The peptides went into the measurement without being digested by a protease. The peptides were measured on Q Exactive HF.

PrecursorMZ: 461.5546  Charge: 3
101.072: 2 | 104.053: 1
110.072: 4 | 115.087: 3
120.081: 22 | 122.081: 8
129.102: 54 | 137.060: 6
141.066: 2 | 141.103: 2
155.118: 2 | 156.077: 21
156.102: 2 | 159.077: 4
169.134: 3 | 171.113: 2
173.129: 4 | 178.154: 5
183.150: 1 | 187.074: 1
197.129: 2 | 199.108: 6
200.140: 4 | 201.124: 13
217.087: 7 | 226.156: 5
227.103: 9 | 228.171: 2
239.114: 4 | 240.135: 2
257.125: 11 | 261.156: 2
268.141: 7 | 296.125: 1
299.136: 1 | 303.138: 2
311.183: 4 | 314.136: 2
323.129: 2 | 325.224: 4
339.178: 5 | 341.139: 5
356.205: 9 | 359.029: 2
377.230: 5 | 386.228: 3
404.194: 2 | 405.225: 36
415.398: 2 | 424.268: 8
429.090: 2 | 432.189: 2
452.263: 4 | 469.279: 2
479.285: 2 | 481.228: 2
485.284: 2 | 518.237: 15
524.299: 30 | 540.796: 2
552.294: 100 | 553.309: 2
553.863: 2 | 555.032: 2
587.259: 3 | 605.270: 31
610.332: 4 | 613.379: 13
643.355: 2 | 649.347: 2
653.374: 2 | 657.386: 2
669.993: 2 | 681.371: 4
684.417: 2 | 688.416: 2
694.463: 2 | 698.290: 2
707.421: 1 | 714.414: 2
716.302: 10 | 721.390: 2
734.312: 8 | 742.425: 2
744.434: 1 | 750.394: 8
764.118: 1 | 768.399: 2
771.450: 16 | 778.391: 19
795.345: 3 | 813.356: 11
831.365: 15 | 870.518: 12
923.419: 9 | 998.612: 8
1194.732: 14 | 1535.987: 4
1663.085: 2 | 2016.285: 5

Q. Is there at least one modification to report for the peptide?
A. Nope.

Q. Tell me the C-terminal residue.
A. H = histidine.

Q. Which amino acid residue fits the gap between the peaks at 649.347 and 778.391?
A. The observed gap, 129.044, agrees with the residue mass of glutamate (E), 129.043.

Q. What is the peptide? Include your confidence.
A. RTFFPESGGFTH 0.99

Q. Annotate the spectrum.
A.
imm. H 110.072
imm. F 120.081
y1 156.077
internal PE-CO 199.108
internal PE 227.103
y2-H2O 239.114
y2 257.125
b4-NH3^2 268.141
internal PES-H2O 296.125
y6^2 303.138
internal PES 314.136
a3 377.230
y3 404.194
b3 405.225
b9-H2O^2 481.228
y5 518.237
a4 524.299
b4 552.294
y6-H2O 587.259
y6 605.270
b5 649.347
y7-H2O 716.302
y7 734.312
a6 750.394
b6 778.391
y8-H2O 813.356
y8 831.365

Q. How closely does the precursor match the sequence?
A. Against the calculated m/z of 461.5544, the error is +0.3 ppm.

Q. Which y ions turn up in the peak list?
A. y1, y2, y3, y5, y6, y7 and y8.

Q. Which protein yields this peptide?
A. Plexin-C1 (PLXNC1, O60486), residues 1024 to 1035.